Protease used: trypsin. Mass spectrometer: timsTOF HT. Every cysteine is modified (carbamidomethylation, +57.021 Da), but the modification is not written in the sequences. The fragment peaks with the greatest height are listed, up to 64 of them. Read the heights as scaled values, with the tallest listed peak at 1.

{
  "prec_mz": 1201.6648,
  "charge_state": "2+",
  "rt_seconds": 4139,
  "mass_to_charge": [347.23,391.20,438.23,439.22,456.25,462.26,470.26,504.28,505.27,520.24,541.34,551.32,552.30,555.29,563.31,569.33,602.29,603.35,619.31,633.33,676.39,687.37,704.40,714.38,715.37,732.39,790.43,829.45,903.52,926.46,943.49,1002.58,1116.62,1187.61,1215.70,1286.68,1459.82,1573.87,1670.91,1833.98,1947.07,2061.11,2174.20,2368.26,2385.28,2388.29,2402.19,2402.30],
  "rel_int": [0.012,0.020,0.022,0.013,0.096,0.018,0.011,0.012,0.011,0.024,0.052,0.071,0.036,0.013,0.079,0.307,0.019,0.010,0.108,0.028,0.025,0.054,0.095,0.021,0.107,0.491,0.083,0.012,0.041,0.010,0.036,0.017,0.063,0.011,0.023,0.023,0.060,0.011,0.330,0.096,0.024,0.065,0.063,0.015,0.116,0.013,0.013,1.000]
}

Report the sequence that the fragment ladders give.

The 2+ precursor at m/z 1201.6648 corresponds to a neutral mass of 2401.315 Da.

y series, read from the C-terminus, beginning at water plus a proton (19.018):
y? 347.23: +328.21 = an unread stretch
y? 462.26: +115.03 = D
y? 563.31: +101.05 = T
y? 676.39: +113.08 = L/I
y? 790.43: +114.04 = N
y? 903.52: +113.09 = L/I
y? 1002.58: +99.06 = V
y? 1116.62: +114.04 = N
y? 1215.70: +99.08 = V
y? 1459.82: +244.12 = a gap (could be F + P, or L/I + M, in either order)
y? 1573.87: +114.05 = N
y? 1670.91: +97.04 = P
y? 1833.98: +163.07 = Y
y? 1947.07: +113.09 = L/I
y? 2061.11: +114.04 = N
y? 2174.20: +113.09 = L/I
Between the last y ion and the whole peptide (MH+): 228.12 = a gap (could be D + L/I, or E + V, in either order)

b fragments, read from the N-terminus, starting with one proton (1.007):
b? 456.25: +455.24 = an unread stretch
b? 569.33: +113.08 = L/I
b? 732.39: +163.06 = Y
b? 829.45: +97.06 = P
b? 943.49: +114.04 = N
b? 1187.61: +244.12 = a gap (could be F + P, or L/I + M, in either order)
b? 1286.68: +99.07 = V

That gives [gap 228.12]LNLYPN[gap 244.12]VNVLNLTD[gap 328.21]; these steps do not settle the rest. I and L are not distinguished.

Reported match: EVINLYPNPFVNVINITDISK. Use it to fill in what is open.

228.12 Da is EV, whose residues add up to 228.111.
244.12 Da is PF, whose residues add up to 244.121.
328.21 Da is ISK, whose residues add up to 328.211.
Calculated mass 2401.289 Da; observed 2401.315 Da.

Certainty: 98%
Fragment ions:
ion	m/z
y3	347.23
int(NLY)	391.20
b4-H2O	438.23
b4-NH3	439.22
b4	456.25
y4	462.26
int(INLY)	504.28
a5	541.34
b5-H2O	551.32
b5-NH3	552.30
int(PNPFV)	555.29
y5	563.31
b5	569.33
y6	676.39
a6	704.40
b6-H2O	714.38
b6-NH3	715.37
b6	732.39
y7	790.43
b7	829.45
y8	903.52
b8-NH3	926.46
b8	943.49
y9	1002.58
y10	1116.62
b10	1187.61
y11	1215.70
b11	1286.68
y13	1459.82
y14	1573.87
y15	1670.91
y16	1833.98
y17	1947.07
y18	2061.11
y19	2174.20
prec	2402.30